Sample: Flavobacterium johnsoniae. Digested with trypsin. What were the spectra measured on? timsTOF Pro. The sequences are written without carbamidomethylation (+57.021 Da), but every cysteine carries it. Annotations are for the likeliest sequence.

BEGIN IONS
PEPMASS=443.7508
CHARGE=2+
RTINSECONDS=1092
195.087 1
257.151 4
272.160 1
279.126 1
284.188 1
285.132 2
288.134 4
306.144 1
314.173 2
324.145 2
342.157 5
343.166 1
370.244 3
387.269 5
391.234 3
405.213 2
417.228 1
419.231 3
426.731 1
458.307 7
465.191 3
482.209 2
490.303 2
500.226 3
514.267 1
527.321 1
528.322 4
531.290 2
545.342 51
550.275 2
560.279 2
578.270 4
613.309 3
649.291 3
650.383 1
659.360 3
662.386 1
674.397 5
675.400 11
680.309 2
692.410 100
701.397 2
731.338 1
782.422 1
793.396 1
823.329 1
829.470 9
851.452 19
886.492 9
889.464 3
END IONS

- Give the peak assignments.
  692.410  y6
545.342  y5
829.470  y7
886.492  parent
458.307  y4
342.157  b3
674.397  y6-H2O
387.269  y3
288.134  internal FSA-H2O
419.231  internal FSAI
370.244  y3-NH3
500.226  b5
613.309  b6
324.145  b3-H2O
306.144  internal FSA
195.087  b2
272.160  internal SAI

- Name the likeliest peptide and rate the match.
  GHFSAIVR
Chance of being right: 0.99
Lower-ranked matches: n/a